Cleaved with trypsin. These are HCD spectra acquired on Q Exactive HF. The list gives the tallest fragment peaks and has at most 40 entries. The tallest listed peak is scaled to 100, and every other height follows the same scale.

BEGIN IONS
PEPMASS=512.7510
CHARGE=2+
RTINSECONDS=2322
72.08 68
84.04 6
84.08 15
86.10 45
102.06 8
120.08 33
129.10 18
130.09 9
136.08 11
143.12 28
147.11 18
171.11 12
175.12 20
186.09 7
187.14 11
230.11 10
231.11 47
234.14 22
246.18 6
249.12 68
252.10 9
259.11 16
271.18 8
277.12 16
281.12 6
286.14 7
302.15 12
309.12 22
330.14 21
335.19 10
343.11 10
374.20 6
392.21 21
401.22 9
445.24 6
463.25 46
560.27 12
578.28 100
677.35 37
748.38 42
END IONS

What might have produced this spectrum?
EFAVDAGTSK
Chance of being right: 99%

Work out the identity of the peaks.
72.08 [immonium V], 84.04 [immonium E-H2O], 84.08 [immonium K-NH3], 102.06 [a1+], 120.08 [immonium F], 129.10 [y1-H2O+], 130.09 [y1-NH3+], 143.12 [internal-AV-CO], 147.11 [y1+], 171.11 [internal-AV], 230.11 [internal-AGT], 234.14 [y2+], 249.12 [a2+], 259.11 [b2-H2O+], 277.12 [b2+], 286.14 [internal-AVD], 330.14 [b3-H2O+], 335.19 [y3+], 374.20 [y4-H2O+], 392.21 [y4+], 445.24 [y5-H2O+], 463.25 [y5+], 560.27 [y6-H2O+], 578.28 [y6+], 677.35 [y7+], 748.38 [y8+]

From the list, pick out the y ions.
y1, y2, y3, y4, y5, y6, y7 and y8.

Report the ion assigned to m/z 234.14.
The annotation at m/z 234.14 is y2+, which stands for the last 2 residues (SK), charge 1+.

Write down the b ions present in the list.
b2.

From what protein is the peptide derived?
Uncharacterized protein (PBR_1729, D8DW08), residues 148 to 157.